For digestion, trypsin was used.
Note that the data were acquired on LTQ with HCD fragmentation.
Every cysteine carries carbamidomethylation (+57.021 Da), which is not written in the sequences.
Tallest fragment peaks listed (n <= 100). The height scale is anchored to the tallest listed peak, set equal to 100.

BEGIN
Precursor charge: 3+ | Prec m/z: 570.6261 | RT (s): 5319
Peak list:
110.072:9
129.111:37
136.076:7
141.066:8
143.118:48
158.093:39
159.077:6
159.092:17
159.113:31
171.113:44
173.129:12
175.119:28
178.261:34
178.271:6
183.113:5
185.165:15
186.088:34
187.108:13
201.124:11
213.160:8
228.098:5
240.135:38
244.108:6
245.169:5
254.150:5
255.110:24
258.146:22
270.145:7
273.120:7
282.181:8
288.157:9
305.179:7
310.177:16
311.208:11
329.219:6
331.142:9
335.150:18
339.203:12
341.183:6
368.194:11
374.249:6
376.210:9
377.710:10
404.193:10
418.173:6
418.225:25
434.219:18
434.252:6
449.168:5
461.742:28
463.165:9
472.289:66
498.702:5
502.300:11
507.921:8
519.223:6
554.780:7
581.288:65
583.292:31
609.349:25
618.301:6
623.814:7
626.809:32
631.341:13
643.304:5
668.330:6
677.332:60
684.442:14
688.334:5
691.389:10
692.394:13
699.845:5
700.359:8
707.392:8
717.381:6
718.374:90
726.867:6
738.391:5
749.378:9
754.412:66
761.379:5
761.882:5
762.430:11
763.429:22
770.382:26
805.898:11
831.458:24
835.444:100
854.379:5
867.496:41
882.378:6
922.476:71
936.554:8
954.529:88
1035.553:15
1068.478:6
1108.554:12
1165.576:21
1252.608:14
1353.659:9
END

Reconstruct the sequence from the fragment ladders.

A precursor at m/z 570.6261 with charge 3+ means a neutral mass of 1708.856 Da.

Stepping through the y ions from the C-terminus, beginning from water plus a proton (19.018):
y1 175.119: +156.101 = R
y? 472.289: +297.170 = a gap, left open
y? 609.349: +137.060 = H
y? 738.391: +129.042 = E
y? 835.444: +97.053 = P
y? 922.476: +87.032 = S
y? 1108.554: +186.078 = W
y? 1165.576: +57.022 = G
y? 1252.608: +87.032 = S
y? 1353.659: +101.051 = T
From: last y ion; to: whole peptide (MH+); difference: 356.20 = a gap, left open

Series: b; read from: N-terminus; start: a proton (1.007):
b2 171.113: +170.106 = tentatively A + V, or G + L/I, order unknown
b3 258.146: +87.033 = S

b 258.146 plus y 1353.659 differs from the neutral mass plus two protons by 99.07 = V

So far the sequence reads <170.106>SVTSGWSPEH<297.170>R, with masses in place of the unread parts.

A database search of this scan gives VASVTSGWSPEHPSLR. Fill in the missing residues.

170.106 = VA (calculated 170.106)
297.170 = PSL (calculated 297.169)
Calculated mass 1708.853 Da; observed 1708.856 Da.

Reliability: very high, 99%
Assigned peaks:
  835.444 y7
  922.476 y8
  472.289 y4
  677.332 y12 2+
  143.118 a2
  171.113 b2
  158.093 y1-NH3
  240.135 b3-H2O
  626.809 y11 2+
  159.113 int SV-CO
  583.292 y10 2+
  461.742 y8 2+
  175.119 y1
  770.382 y14 2+
  609.349 y5
  418.225 y7 2+
  258.146 b3
  1165.576 y10
  159.092 W immonium
  1252.608 y11
  187.108 int SV
  1108.554 y9
  339.203 b4-H2O
  173.129 int VT-CO
  805.898 y15 2+
  201.124 int VT
  1353.659 y12
  288.157 int SVT
  331.142 int SGW
  110.072 H immonium
  141.066 int AS-H2O
  554.780 y9 2+
  270.145 int SVT-H2O
  305.179 y5 2+
  618.301 y11-NH3 2+
  418.173 int SGWS
  726.867 y13 2+
  159.077 int AS
  244.108 int GW
  738.391 y6
  761.882 y14-H2O 2+ isotope
  183.113 int VT-H2O
  761.379 y14-H2O 2+